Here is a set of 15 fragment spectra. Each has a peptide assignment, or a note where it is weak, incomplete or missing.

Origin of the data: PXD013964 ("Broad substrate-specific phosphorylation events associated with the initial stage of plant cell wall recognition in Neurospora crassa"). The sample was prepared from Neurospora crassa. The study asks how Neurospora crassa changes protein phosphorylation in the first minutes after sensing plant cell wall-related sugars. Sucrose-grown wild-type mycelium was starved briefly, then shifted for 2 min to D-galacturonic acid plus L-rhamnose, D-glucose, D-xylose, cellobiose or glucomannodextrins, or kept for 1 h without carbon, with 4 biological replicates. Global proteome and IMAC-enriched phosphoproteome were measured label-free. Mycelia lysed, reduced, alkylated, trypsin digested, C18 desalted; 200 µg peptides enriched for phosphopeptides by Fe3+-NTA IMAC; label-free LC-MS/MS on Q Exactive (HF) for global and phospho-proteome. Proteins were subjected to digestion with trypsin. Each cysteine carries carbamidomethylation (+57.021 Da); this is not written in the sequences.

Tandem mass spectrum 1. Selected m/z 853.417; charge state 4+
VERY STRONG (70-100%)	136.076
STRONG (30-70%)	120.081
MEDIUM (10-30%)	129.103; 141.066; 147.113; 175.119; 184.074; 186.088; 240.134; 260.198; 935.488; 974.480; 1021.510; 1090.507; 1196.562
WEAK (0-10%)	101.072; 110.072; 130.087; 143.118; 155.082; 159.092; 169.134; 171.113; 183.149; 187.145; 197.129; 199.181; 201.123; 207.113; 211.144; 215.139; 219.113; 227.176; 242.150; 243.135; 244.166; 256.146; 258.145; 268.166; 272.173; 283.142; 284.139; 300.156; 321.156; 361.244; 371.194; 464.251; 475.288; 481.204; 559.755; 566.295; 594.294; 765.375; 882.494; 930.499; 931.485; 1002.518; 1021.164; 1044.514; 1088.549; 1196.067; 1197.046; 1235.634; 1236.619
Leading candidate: GGAYGGGSYARPLDGIFGFYSYRDPNPVNTLK via the M+1 peak [20%]; alternatively GGAYGGGSYARPLDGIFGFYSYRDPN(+0.98)PVNTLK [10%]; alternatively none of these [70%]
Marked peaks for the leading candidate: 120.081 [imm. F] | 129.103 [y1-H2O] | 130.087 [y1-NH3] | 136.076 [imm. Y] | 147.113 [y1] | 186.088 [b3] | 260.198 [y2] | 361.244 [y3] | 475.288 [y4] | 882.494 [y8] | 1021.164 [y28+++] | 1044.514 [y18++]

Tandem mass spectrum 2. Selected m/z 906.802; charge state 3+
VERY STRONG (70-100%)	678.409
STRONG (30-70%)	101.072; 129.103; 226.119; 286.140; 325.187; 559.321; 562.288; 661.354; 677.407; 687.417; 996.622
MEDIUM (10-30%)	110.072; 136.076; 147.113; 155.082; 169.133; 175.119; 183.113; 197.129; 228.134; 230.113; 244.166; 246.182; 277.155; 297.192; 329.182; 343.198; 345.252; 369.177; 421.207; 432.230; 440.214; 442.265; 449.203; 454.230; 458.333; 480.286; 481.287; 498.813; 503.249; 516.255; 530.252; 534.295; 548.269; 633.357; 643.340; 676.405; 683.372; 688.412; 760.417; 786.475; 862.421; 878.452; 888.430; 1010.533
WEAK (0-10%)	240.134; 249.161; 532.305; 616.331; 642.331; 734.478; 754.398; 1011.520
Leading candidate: ITQVVDSEDASSSSSDLPLVKPSISR via the M+1 peak [90%]
Marked peaks: 101.072 [imm. Q] | 175.119 [y1] | 197.129 [b2-H2O] | 325.187 [b3-H2O] | 329.182 [int. TQV] | 343.198 [b3] | 442.265 [b4] | 498.813 [y9++] | 559.321 [y5] | 687.417 [y6] | 786.475 [y7] | 996.622 [y9]

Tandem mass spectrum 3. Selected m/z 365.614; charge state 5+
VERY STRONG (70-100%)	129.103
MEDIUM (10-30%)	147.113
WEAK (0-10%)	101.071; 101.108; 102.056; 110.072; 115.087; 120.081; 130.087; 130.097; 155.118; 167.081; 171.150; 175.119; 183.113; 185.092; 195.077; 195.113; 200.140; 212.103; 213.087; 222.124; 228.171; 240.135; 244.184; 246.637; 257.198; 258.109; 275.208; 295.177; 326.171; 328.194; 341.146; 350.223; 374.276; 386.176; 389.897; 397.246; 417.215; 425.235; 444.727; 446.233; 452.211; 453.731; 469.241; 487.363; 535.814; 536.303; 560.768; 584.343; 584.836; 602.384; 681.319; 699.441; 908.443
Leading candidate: unassigned

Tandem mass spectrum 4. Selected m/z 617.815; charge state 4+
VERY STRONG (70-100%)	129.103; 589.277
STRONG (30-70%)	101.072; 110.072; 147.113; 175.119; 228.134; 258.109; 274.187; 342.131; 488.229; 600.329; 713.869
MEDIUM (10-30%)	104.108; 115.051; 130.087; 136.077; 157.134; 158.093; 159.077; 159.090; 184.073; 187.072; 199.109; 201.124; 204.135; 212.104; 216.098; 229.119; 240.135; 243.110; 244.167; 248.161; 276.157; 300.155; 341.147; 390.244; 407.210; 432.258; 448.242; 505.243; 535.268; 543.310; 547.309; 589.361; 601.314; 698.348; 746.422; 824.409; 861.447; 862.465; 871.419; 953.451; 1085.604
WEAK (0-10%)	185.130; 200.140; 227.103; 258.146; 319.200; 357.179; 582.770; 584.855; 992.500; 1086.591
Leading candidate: EKVSSPAGDVAPEDPNKSNITGVR via the M+1 peak [90%]
Marked peaks: 158.093 [y1-NH3] | 175.119 [y1] | 240.135 [b2-H2O] | 258.146 [b2] | 274.187 [y2] | 341.147 [int. PAGD] | 342.131 [int. PED] | 432.258 [y4] | 543.310 [y10++] | 713.869 [y13++] | 746.422 [y7] | 871.419 [b9] | 953.451 [b10-NH3] | 1085.604 [y10]

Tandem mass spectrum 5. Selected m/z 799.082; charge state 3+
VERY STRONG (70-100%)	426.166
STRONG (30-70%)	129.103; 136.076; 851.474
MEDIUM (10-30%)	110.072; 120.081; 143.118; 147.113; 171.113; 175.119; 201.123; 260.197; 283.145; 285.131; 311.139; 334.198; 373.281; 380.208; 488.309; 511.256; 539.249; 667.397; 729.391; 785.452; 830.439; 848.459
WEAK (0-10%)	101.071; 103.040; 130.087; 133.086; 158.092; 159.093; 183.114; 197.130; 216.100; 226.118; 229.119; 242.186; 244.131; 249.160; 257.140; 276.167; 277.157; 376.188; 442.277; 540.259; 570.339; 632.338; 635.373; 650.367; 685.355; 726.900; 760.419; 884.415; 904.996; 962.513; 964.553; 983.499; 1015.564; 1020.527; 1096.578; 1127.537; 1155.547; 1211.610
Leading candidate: VAMLNTN(+0.98)EAVATSQLPSPPLQGR [35%]; alternatively VAMLN(+0.98)TNEAVATSQLPSPPLQGR [35%]; alternatively VAMLNTNEAVATSQLPSPPLQGR via the M+1 peak [15%]; alternatively VAMLNTNEAVATSQ(+0.98)LPSPPLQGR [5%]
Marked peaks for the leading candidate: 101.071 [imm. Q] | 143.118 [a2] | 158.092 [y1-NH3] | 171.113 [b2] | 175.119 [y1] | 277.157 [y5-NH3++] | 334.198 [y6++] | 570.339 [y5] | 632.338 [y12-NH3++] | 650.367 [y6-NH3] | 851.474 [y8] | 964.553 [y9]

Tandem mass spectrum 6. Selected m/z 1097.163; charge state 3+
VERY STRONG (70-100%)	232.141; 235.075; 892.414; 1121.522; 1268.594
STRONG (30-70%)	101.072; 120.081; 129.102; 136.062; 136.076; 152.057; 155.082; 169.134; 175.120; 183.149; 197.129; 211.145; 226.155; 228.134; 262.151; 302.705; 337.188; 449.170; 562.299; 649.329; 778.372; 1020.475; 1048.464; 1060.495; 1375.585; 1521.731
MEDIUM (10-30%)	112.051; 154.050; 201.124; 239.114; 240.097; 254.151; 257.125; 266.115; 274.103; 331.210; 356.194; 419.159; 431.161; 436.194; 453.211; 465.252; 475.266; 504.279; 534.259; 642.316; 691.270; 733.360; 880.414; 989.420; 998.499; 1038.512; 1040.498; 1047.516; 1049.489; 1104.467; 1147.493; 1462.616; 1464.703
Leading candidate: ADSYQGS(+79.97)PTQSPIVQQGPVFTQNESSGSVGR via the M+1 peak [70%]; alternatively ADSYQGSPTQS(+79.97)PIVQQGPVFTQNESSGSVGR via the M+1 peak [20%]
Marked peaks for the leading candidate: 101.072 [imm. Q] | 120.081 [imm. F] | 136.076 [imm. Y] | 175.120 [y1] | 232.141 [y2] | 254.151 [int. GPV] | 274.103 [b3] | 331.210 [y3] | 356.194 [int. VQQ] | 419.159 [b4-H2O] | 475.266 [y5] | 562.299 [y6] | 649.329 [y7] | 691.270 [b7-H3PO4] | 778.372 [y8] | 892.414 [y9] | 1020.475 [y10] | 1104.467 [b11-H3PO4] | 1121.522 [y11] | 1268.594 [y12] | 1464.703 [y14] | 1521.731 [y15]

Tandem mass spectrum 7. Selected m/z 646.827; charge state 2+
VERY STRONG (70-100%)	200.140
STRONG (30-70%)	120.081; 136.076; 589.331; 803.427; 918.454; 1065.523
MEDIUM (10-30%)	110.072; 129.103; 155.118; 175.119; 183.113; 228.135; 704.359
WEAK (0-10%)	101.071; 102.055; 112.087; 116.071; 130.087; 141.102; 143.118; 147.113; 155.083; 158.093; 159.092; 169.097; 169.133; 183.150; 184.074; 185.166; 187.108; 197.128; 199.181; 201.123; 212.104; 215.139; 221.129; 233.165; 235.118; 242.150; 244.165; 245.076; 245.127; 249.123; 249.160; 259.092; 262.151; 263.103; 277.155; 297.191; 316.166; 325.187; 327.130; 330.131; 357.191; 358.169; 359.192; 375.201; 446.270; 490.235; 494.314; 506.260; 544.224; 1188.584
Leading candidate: NLFDVDE(+14.02)AISR [90%]
Marked peaks: 112.087 [imm. R-NH3] | 120.081 [imm. F] | 158.093 [y1-NH3] | 175.119 [y1] | 183.113 [int. IS-H2O] | 200.140 [a2] | 201.123 [int. IS] | 228.135 [b2] | 245.127 [y2-NH3] | 259.092 [int. DE(+14.02)] | 262.151 [y2] | 263.103 [int. FD] | 330.131 [int. DVD] | 357.191 [b3-H2O] | 375.201 [b3] | 446.270 [y4] | 490.235 [b4] | 589.331 [y5] | 704.359 [y6] | 803.427 [y7] | 918.454 [y8] | 1065.523 [y9]

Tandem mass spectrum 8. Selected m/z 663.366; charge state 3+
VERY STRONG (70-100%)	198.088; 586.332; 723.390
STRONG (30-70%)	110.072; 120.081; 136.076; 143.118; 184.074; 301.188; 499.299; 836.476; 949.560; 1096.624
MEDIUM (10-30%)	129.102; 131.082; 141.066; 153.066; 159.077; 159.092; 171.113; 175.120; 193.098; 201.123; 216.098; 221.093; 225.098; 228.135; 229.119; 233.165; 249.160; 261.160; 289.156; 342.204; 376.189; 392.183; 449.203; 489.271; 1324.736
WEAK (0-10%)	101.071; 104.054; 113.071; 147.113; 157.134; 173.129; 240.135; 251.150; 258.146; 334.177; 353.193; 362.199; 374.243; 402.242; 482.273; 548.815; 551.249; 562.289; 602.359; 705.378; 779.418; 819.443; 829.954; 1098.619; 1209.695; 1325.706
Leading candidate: ASGLGYIDLFLLHSPLGGR via the M+2 peak [90%]
Marked peaks: 110.072 [imm. H] | 120.081 [imm. F] | 131.082 [a2] | 136.076 [imm. Y] | 141.066 [b2-H2O] | 143.118 [int. GL-CO] | 159.077 [b2] | 171.113 [int. GL] | 175.120 [y1] | 193.098 [int. GY-CO] | 198.088 [b3-H2O] | 201.123 [int. ID-CO] | 216.098 [b3] | 221.093 [int. GY] | 225.098 [int. HS] | 228.135 [int. GLG] | 229.119 [int. ID] | 233.165 [int. LF-CO] | 240.135 [int. SGL-H2O] | 251.150 [int. LH] | 258.146 [int. SGL] | 261.160 [int. LF] | 334.177 [int. LGY] | 342.204 [int. IDL] | 353.193 [y7-H2O++] | 362.199 [y7++] | 374.243 [int. LFL] | 376.189 [int. DLF] | 392.183 [int. YID] | 402.242 [y4] | 449.203 [int. GYID] | 482.273 [y5-NH3] | 489.271 [int. IDLF] | 499.299 [y5] | 548.815 [y10++] | 586.332 [y6] | 705.378 [y7-H2O] | 723.390 [y7] | 819.443 [y8-NH3] | 836.476 [y8] | 949.560 [y9] | 1096.624 [y10] | 1324.736 [y12]

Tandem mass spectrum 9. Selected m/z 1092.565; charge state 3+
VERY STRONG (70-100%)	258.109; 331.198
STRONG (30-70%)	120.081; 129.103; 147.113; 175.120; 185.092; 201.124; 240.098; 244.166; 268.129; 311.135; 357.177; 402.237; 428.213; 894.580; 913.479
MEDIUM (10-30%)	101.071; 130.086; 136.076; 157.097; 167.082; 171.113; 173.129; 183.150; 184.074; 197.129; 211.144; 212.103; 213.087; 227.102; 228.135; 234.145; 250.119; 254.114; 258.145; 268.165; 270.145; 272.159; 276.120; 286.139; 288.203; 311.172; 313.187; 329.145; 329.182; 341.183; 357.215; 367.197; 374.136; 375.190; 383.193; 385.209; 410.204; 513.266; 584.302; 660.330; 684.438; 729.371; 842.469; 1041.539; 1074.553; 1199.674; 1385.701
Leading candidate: SSTVAPSTVQFSPSSLALQSFATHLQQAAPSK via the M+2 peak [85%]; alternatively none of these [15%]
Marked peaks: 101.071 [imm. Q] | 120.081 [imm. F] | 129.103 [y1-H2O] | 130.086 [y1-NH3] | 147.113 [y1] | 157.097 [y3-H2O++] | 228.135 [y5-H2O++] | 234.145 [y2] | 258.109 [b3-H2O] | 268.129 [int. PST-H2O] | 268.165 [int. VAP] | 272.159 [int. TVA] | 276.120 [b3] | 286.139 [int. PST] | 311.172 [int. TVQ-H2O] | 313.187 [y3-H2O] | 329.182 [int. TVQ] | 331.198 [y3] | 357.177 [b4-H2O] | 375.190 [b4] | 385.209 [y4-NH3] | 402.237 [y4] | 428.213 [b5-H2O] | 513.266 [int. PSTVQ] | 584.302 [y6-NH3] | 842.469 [y8] | 1041.539 [y20++] | 1385.701 [y13]

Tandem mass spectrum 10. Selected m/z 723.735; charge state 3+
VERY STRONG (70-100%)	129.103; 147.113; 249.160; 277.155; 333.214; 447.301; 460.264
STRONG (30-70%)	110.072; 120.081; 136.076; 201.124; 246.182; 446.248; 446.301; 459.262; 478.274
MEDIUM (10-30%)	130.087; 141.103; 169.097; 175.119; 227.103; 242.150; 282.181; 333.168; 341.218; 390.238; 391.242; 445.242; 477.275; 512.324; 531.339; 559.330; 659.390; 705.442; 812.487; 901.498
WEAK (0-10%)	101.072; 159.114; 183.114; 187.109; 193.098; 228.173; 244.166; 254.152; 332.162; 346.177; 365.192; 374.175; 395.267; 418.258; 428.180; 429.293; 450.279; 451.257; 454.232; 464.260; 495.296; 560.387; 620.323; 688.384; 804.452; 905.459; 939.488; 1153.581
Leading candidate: KASFIQLENTSHPAVADLVK via the M+1 peak [65%]; alternatively none of these [35%]
Marked peaks: 101.072 [imm. Q] | 110.072 [imm. H] | 120.081 [imm. F] | 129.103 [y1-H2O] | 130.087 [y1-NH3] | 147.113 [y1] | 183.114 [b2-NH3] | 228.173 [y2-H2O] | 246.182 [y2] | 459.262 [b8++] | 812.487 [y8] | 905.459 [b17++]

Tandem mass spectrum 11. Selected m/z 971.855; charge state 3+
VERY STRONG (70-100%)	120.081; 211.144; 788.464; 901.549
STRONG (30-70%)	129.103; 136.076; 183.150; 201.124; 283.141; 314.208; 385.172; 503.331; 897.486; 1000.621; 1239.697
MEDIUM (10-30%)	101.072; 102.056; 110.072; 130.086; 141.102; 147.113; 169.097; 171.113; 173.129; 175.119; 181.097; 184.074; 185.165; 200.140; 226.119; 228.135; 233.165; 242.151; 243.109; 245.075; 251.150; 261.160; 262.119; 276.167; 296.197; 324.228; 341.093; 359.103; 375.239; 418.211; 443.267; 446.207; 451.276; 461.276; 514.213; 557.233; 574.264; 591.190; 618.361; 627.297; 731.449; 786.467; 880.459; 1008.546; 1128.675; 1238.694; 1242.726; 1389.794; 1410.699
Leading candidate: LPLPANYQPTADELFNQVLGLDKVTR via the M+1 peak [98%]
Marked peaks: 101.072 [imm. Q] | 102.056 [imm. E] | 120.081 [imm. F] | 136.076 [imm. Y] | 141.102 [int. PA-CO] | 169.097 [int. PA] | 171.113 [int. LG] | 173.129 [int. VT-CO] | 175.119 [y1] | 183.150 [a2] | 200.140 [int. QV-CO] | 201.124 [int. VT] | 211.144 [b2] | 226.119 [int. QP] | 228.135 [int. QV] | 233.165 [int. LF-CO] | 243.109 [int. NQ] | 261.160 [int. LF] | 262.119 [int. FN] | 276.167 [y2] | 283.141 [int. PAN] | 324.228 [b3] | 375.239 [y3] | 385.172 [int. PTAD] | 446.207 [int. PANY] | 451.276 [y8++] | 503.331 [y4] | 514.213 [int. PTADE] | 574.264 [int. PANYQ] | 618.361 [y5] | 627.297 [int. PTADEL] | 731.449 [y6] | 788.464 [y7] | 880.459 [b8-NH3] | 897.486 [b8] | 901.549 [y8] | 1000.621 [y9] | 1008.546 [y18++] | 1128.675 [y10] | 1242.726 [y11] | 1389.794 [y12] | 1410.699 [b13]

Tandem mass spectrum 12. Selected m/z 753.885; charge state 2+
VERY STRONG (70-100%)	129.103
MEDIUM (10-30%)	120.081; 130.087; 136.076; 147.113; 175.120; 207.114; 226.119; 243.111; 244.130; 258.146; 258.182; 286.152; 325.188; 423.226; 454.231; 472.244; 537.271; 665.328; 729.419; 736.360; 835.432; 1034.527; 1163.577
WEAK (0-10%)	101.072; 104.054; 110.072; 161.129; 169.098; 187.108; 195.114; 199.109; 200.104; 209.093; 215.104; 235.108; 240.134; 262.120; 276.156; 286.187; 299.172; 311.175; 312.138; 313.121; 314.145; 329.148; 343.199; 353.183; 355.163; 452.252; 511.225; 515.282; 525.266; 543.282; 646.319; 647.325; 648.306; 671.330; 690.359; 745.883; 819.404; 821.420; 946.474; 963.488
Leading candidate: VDKEAQVAQNFEK via the M+1 peak [99%]
Marked peaks: 101.072 [imm. Q] | 120.081 [imm. F] | 129.103 [y1-H2O] | 130.087 [y1-NH3] | 147.113 [y1] | 187.108 [a2] | 200.104 [int. AQ] | 215.104 [b2] | 243.111 [int. QN] | 244.130 [int. DK] | 258.146 [y2-H2O] | 262.120 [int. NF] | 276.156 [y2] | 299.172 [int. AQV] | 314.145 [int. AQN] | 325.188 [b3-H2O] | 329.148 [int. EAQ] | 343.199 [b3] | 423.226 [y3] | 454.231 [b4-H2O] | 472.244 [b4] | 515.282 [a5] | 525.266 [b5-H2O] | 537.271 [y4] | 543.282 [b5] | 647.325 [y5-H2O] | 648.306 [y5-NH3] | 665.328 [y5] | 671.330 [b6] | 736.360 [y6] | 835.432 [y7] | 946.474 [y8-NH3] | 963.488 [y8] | 1034.527 [y9] | 1163.577 [y10]

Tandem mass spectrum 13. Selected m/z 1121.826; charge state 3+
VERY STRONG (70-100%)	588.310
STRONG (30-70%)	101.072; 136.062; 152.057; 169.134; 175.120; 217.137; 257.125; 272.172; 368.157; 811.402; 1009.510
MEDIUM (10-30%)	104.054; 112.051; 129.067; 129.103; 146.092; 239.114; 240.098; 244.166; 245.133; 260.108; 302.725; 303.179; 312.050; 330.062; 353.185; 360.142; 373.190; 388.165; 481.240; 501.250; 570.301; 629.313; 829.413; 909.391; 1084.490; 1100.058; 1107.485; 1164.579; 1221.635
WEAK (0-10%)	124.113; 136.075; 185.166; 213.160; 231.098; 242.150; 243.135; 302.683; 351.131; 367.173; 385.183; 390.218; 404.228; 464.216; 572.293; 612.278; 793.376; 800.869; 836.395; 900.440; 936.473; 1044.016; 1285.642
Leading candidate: IMQQQLELQQQQAS(+79.97)RQGT(+79.97)PTPGS(+79.97)PSTQR [70%]; alternatively none of these [30%]
Marked peaks: 101.072 [imm. Q] | 104.054 [imm. M] | 175.120 [y1] | 217.137 [a2] | 245.133 [b2] | 303.179 [y2] | 353.185 [int. PTPG] | 373.190 [b3] | 385.183 [int. QQQ] | 388.165 [int. MQQ] | 404.228 [y3] | 501.250 [b4] | 570.301 [y5-H2O] | 588.310 [y5] | 612.278 [b5-NH3] | 629.313 [b5] | 811.402 [y8-H3PO4] | 909.391 [y8] | 1009.510 [y10-H3PO4] | 1107.485 [y10]

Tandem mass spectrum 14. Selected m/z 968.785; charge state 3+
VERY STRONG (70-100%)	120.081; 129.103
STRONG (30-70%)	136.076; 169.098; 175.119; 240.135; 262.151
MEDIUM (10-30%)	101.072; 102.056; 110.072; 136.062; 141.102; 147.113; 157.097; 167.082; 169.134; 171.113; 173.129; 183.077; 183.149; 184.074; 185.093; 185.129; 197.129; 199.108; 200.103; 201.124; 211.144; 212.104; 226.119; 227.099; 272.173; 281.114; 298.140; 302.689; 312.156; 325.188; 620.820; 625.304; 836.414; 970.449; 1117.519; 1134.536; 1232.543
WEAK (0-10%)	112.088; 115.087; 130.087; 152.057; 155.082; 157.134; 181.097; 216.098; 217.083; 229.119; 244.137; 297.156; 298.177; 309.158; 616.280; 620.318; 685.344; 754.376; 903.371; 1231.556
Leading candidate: SRPQSS(+79.97)PTPVDPLSEKFSETYLDSR via the M+1 peak [75%]; alternatively SRPQSSPT(+79.97)PVDPLSEKFSETYLDSR via the M+1 peak [5%]; alternatively SRPQS(+79.97)SPTPVDPLSEKFSETYLDSR via the M+1 peak [5%]; alternatively none of these [15%]
Marked peaks for the leading candidate: 101.072 [imm. Q] | 102.056 [imm. E] | 112.088 [imm. R-NH3] | 120.081 [imm. F] | 136.076 [imm. Y] | 175.119 [y1] | 244.137 [b2] | 262.151 [y2] | 298.177 [int. TPV] | 312.156 [int. PVD] | 625.304 [b6-H3PO4] | 754.376 [y6] | 836.414 [y14++] | 903.371 [b8-H2O] | 970.449 [y8] | 1117.519 [b10] | 1232.543 [b11]

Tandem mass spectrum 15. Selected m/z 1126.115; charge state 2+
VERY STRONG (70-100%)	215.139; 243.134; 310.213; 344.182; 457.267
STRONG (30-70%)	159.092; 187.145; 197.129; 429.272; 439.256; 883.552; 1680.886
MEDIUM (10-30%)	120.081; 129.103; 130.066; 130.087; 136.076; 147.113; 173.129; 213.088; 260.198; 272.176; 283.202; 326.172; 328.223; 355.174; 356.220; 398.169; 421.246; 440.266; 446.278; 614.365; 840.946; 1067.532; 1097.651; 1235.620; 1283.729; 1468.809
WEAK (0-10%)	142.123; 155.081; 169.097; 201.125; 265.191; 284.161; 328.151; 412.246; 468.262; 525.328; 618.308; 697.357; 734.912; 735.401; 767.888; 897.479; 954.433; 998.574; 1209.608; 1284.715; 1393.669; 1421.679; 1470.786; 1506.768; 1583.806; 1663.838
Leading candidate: ITLELPDGQWVDRLPAWIK via the M+1 peak [99%]
Marked peaks: 129.103 [y1-H2O] | 130.087 [y1-NH3] | 147.113 [y1] | 159.092 [imm. W] | 169.097 [int. PA] | 187.145 [a2] | 197.129 [b2-H2O] | 213.088 [int. PD] | 215.139 [b2] | 243.134 [int. LE] | 260.198 [y2] | 310.213 [b3-H2O] | 326.172 [int. LPD] | 328.223 [b3] | 344.182 [int. TLE] | 355.174 [int. PAW] | 356.220 [int. LEL] | 398.169 [int. PDGQ] | 429.272 [a4] | 439.256 [b4-H2O] | 446.278 [y3] | 457.267 [b4] | 468.262 [int. LPAW] | 614.365 [y5] | 734.912 [y12++] | 840.946 [y14++] | 883.552 [y7] | 897.479 [y15++] | 998.574 [y8] | 1097.651 [y9] | 1235.620 [b11-NH3] | 1283.729 [y10] | 1468.809 [y12] | 1506.768 [b13-NH3] | 1680.886 [y14]